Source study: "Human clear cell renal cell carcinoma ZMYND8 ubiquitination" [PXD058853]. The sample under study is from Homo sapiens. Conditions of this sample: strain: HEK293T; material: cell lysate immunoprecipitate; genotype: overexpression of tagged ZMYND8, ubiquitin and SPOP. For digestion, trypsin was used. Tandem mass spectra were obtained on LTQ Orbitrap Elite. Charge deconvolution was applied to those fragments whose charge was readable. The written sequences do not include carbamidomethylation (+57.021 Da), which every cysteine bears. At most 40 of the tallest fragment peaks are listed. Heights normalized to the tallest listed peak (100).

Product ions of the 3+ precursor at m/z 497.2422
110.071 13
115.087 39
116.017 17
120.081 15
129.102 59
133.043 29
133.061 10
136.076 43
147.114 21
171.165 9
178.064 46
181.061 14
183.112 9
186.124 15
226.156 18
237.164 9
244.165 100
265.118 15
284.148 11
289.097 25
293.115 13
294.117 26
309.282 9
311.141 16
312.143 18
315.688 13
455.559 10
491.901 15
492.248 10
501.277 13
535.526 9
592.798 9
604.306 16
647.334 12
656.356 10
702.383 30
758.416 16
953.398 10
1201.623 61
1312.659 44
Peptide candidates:
- CQAEDKGACLLPK, 99%
PTMs: only the fixed ones; Molecular formula: C61H104N18O21S2; Calculated monoisotopic mass: 1488.7065 Da; Precursor mass error: -1.1 ppm; Cleavages seen: 6 of 12; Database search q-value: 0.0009; Source protein: Albumin (ALB, P02769); Residues the ladder does not order: C1-Q2, A3-E4, D5-K6, G7-A8, C9-L11
Peak labels:
129.102 y1-H2O
133.043 a1
147.114 y1
226.156 y2-H2O
244.165 y2
289.097 b2
315.688 y5++
501.277 y9++
592.798 y11-NH3++
758.416 y7
1201.623 y11
1312.659 y12-NH3